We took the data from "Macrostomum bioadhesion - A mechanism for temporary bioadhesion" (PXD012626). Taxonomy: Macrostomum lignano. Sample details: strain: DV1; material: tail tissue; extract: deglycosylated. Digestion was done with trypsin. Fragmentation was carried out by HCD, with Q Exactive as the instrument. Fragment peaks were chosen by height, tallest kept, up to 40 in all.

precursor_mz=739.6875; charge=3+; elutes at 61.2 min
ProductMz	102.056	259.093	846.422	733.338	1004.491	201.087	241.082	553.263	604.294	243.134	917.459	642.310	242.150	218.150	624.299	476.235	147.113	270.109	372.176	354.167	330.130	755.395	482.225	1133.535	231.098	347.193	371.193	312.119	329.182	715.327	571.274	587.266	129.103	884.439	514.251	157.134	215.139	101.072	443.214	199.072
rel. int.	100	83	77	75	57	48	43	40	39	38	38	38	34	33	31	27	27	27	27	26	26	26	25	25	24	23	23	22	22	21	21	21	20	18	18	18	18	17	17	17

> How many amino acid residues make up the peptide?
Residues: 20.

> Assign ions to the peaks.
y1 at 147.11, y2 at 218.15, y3 at 347.19, y4 at 476.24, y5 at 604.29, y6 at 733.34, y7 at 846.42, y8 at 917.46, y9 at 1004.49, y10 at 1133.54, b2 at 259.09, b3 at 372.18, b5 at 571.27, b6 at 642.31, b7 at 755.40, b8 at 884.44, y1-H2O at 129.10, y3-H2O at 329.18, y5-NH3 at 587.27, y6-H2O at 715.33, b2-H2O at 241.08, b3-H2O at 354.17, b4-H2O at 482.23, b5-H2O at 553.26, b6-H2O at 624.30, a1 at 102.06, a2 at 231.10, internal EA at 201.09, internal EL-CO at 215.14, internal LQ at 242.15, internal EL at 243.13, internal EEA-H2O at 312.12, internal EEA at 330.13, internal ELQ at 371.19, internal ALEE at 443.21, Imm-Q at 101.07

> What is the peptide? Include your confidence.
EELQAALEEAESALEQEEAK
ID confidence: 99%
Other possibilities: none found

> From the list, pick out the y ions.
y1, y2, y3, y4, y5, y6, y7, y8, y9 and y10.